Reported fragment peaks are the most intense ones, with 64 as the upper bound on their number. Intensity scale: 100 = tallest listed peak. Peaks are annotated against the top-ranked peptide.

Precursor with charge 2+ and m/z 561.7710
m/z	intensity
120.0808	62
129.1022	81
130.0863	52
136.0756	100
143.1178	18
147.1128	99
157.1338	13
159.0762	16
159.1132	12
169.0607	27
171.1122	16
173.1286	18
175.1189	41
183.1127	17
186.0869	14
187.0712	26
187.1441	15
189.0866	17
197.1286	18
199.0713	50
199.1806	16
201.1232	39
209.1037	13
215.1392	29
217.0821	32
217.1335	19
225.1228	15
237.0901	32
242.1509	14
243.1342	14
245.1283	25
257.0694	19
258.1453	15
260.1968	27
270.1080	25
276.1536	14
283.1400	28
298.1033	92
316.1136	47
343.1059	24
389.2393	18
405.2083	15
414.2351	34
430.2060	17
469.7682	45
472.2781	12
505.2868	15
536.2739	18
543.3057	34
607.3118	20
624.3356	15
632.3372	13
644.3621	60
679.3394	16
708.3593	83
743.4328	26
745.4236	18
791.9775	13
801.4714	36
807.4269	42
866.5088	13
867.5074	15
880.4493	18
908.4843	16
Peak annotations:
- y1 +K, 147.1128
- y2 +E, 276.1536
- y3 +L, 389.2393
- y4 +M(ox), 536.2739
- y5 +A, 607.3118
- y6 +T, 708.3593
- y7 +V, 807.4269
- b2 +(ac)-GS, 187.0712
- b3 +E, 316.1136
- y1-H2O, 129.1022
- y1-NH3, 130.0863
- y2-H2O, 258.1453
- y4-CH4SO, 472.2781
- y6-CH4SO, 644.3621
- y7-CH4SO, 743.4328
- b2-H2O, 169.0607
- b3-H2O, 298.1033
- a2, 159.0762
Suggested sequence: (ac)-GSEVTAM(ox)LEK
Est. probability: 85%
Mods: acetylation on the N-terminus and oxidation on M7; Precursor error: +0.0 ppm; Backbone bonds with an ion: 8 of 9; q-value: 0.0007; Protein match: Tyrosine-protein kinase SYK (SYK, P43405); Organism: Homo sapiens

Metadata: Taxonomy: Homo sapiens. The study asks how acute myeloid leukemia cells become resistant to venetoclax and gilteritinib, with RAS pathway stimulation as the suspected cause. Kinome profiling by multiplexed kinase inhibitor bead enrichment compared MOLM-14 cells with wild type or G12C-mutant NRAS, either treatment-naive or venetoclax resistant. Sample details: strain: MOLM-14; material: cells; genotype: NRAS G12C; extract: multiplexed kinase inhibitor bead enrichment. Proteolytic enzyme: trypsin. For these measurements the instrument was Q Exactive HF and fragmentation was done by HCD.